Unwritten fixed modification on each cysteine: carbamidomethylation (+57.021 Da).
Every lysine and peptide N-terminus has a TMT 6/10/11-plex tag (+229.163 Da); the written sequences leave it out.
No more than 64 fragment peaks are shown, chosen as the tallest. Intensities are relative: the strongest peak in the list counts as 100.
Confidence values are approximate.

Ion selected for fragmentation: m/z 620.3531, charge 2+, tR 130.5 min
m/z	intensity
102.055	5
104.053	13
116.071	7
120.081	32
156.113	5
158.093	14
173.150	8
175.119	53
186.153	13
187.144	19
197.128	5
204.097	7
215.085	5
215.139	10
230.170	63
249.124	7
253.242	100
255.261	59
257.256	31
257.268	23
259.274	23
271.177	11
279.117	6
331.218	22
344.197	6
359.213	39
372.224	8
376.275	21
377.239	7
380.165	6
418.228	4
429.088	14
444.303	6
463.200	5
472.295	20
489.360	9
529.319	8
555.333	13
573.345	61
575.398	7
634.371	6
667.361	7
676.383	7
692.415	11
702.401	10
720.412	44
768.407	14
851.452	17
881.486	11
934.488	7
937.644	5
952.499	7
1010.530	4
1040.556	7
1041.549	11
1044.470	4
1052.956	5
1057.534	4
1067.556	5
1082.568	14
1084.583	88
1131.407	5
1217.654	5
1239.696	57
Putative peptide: ELTFMTLR (99%)
Modifications: only the fixed ones
Chemical formula: C53[13C]4H95N12[15N]O15S
Theoretical neutral mass: 1238.6896 Da
Share of listed intensity explained: 49%
Protein's organism: Cyprinodon variegatus
Precursor neutral mass: 1238.692 Da
Identified fragments:
imm E	102.06
imm M	104.05
imm F	120.08
y1-NH3+	158.09
y1+	175.12
whole tag	230.17
y2-NH3+	271.18
a1+	331.22
b1+	359.21
y3-NH3+	372.22
int TFM	380.17
a2+	444.30
b2+	472.30
b3-H2O+	555.33
b3+	573.35
y5+	667.36
a4+	692.42
b4-H2O+	702.40
b4+	720.41
y6+	768.41
b5+	851.45
y7+	881.49
b6-H2O+	934.49
b6+	952.50
p+	1239.70

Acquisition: Biological source: Cyprinodon variegatus. Sample conditions: run type: fraction series; material: liver; sex: male; TMT mix: 5 ethinyl estradiol 100 ng/L pools and 5 solvent control (DMSO) pools; time: 7 days exposure. Proteins were digested with trypsin. The data come from LTQ Orbitrap Elite.